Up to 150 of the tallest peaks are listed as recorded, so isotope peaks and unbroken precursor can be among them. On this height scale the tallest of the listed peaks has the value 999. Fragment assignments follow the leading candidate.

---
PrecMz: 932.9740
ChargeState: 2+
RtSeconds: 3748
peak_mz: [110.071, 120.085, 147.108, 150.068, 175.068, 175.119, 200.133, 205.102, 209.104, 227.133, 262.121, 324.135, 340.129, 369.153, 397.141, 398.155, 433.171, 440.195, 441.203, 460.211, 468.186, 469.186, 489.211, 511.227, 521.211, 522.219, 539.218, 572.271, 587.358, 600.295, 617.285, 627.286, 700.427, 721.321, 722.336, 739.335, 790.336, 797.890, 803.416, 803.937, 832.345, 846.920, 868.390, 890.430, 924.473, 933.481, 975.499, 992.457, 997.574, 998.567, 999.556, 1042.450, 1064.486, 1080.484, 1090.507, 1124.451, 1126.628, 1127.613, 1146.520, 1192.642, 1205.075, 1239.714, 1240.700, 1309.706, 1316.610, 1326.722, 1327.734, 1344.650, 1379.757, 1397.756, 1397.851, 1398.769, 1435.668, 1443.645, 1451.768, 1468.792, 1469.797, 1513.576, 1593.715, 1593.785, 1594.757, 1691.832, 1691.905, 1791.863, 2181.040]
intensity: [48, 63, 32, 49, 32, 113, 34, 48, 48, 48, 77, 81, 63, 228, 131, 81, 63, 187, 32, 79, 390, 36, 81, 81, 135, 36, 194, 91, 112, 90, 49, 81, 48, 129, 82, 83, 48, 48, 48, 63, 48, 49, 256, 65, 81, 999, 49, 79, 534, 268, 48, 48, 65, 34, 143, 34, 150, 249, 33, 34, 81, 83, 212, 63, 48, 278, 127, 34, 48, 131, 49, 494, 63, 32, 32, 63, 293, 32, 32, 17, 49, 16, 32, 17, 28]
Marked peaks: [(175.119, "y1"), (587.358, "y5"), (700.427, "y6"), (997.574, "y9"), (1126.628, "y10"), (1239.714, "y11"), (1326.722, "y12"), (1397.756, "y13"), (1468.792, "y14"), (397.141, "b4"), (468.186, "b5"), (539.218, "b6"), (739.335, "b8"), (868.390, "b9"), (1309.706, "y12-NH3"), (1379.757, "y13-H2O"), (1451.768, "y14-NH3"), (521.211, "b6-H2O"), (721.321, "b8-H2O"), (369.153, "a4"), (511.227, "a6"), (924.473, "precursor-NH3²⁺"), (209.104, "HA internal"), (110.071, "imm(H)"), (469.186, "b5 iso1"), (1327.734, "y12 iso1")]
Rank 1: GSDHAASLEPAELAELVR (0.99)
Mods: none
Molecular formula: C79H129N23O29
Share of listed intensity explained: 40%
Cleavages seen: 9 of 17
Observed mass: 1863.933 Da
Residues the ladder does not order: G1-H4, P10-E12, A14-V17

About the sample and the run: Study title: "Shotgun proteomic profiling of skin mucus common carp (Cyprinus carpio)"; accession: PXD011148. The sample was taken from Cyprinus carpio. Mucus solubilized in urea/thiourea/CHAPS lysis buffer, sonicated; 1D SDS-PAGE, silver staining, in-gel trypsin digestion; nano-LC on a 25 cm PepMap C18 column, TripleTOF 5600+ with IDA library runs and SWATH quantification. Experimental condition: material: skin mucus; treatment: Ichthyophthirius multifiliis exposure by cohabitation; time: 1 day post-exposure; group: exposed 1 day. Enzyme used for proteolysis: trypsin. Measured on TripleTOF 5600.